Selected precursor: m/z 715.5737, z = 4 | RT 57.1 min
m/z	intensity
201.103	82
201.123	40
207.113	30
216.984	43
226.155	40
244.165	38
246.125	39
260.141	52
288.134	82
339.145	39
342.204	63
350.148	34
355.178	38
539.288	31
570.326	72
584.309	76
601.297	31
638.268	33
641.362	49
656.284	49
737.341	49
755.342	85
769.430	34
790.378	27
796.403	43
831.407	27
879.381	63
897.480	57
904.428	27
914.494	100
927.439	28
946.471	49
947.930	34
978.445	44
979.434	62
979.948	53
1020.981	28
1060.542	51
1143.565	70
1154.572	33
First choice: (+42.01)-WQQGNVFSC(+57.02)SVM(+15.99)HEALHNHYTQK (35%); something else (65%)
Measured neutral mass: 2858.266 Da
Annotated peaks: 539.29 y4, 790.38 y6, 927.44 y7, 979.43 y16^2+, 656.28 b5, 755.34 b6, 339.15 b2-H2O, 638.27 b5-H2O, 737.34 b6-H2O, 201.10 a1

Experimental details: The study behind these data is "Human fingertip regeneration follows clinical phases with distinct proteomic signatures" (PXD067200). The sample under study is from Homo sapiens. The sample: material: wound fluid; clinical group: fingertip amputation wound; treatment: silicone finger cap. Proteolytic enzyme: trypsin. Which instrument? Q Exactive HF.